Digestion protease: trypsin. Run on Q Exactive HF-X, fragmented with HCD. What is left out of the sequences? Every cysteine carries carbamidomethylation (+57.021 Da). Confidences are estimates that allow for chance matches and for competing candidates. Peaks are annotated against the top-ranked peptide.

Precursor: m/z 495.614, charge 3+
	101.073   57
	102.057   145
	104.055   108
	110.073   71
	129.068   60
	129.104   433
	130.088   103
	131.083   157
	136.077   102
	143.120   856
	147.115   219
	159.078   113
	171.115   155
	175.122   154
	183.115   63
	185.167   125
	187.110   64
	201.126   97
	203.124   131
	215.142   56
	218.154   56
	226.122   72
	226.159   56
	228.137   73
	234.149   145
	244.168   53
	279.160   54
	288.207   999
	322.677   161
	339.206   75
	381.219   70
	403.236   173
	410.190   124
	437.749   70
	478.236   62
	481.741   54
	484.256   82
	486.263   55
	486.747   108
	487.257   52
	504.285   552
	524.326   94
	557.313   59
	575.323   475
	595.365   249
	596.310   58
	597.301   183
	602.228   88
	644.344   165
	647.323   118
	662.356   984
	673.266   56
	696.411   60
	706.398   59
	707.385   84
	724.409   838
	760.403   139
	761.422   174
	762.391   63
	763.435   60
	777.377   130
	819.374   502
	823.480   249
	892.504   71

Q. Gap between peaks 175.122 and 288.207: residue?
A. Between the peaks lies a gap of 113.085, matching leucine or isoleucine (L/I), for which the residue mass is 113.084.

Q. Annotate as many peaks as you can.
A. 175.122 = y(1) +R, 288.207 = y(2) +L, 403.236 = y(3) +D, 504.285 = y(4) +T, 575.323 = y(5) +A, 662.356 = y(6) +S, 761.422 = y(7) +V, 381.219 = y(7)++, 226.159 = b(2) +KP, 524.326 = b(5) +LQG, 595.365 = b(6) +A, 724.409 = b(7) +E, 823.480 = b(8) +V, 487.257 = y(4)-NH3, 557.313 = y(5)-H2O, 279.160 = y(5)-H2O++, 644.344 = y(6)-H2O, 322.677 = y(6)-H2O++, 706.398 = b(7)-H2O, 707.385 = b(7)-NH3, 892.504 = b(9)-H2O, 696.411 = a(7), 129.068 = int GA, 131.083 = int SA-CO, 159.078 = int SA, 187.110 = int VS, 339.206 = int PLQ, 596.310 = int PLQGAE, 101.073 = immonium Q, 102.057 = immonium E

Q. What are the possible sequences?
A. KPLQGAEVSATDLR (prob. 0.99)

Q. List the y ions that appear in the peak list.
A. y1, y2, y3, y4, y5, y6 and y7.

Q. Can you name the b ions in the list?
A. b2, b5, b6, b7 and b8.

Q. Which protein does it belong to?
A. UDP-N-acetylglucosamine 1-carboxyvinyltransferase (murA, A0A1D2JY01, Brochothrix thermosphacta), residues 358 to 371.

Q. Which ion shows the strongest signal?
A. m/z 288.207 corresponds to y(2), i.e. the last 2 residues (LR), charge 1+.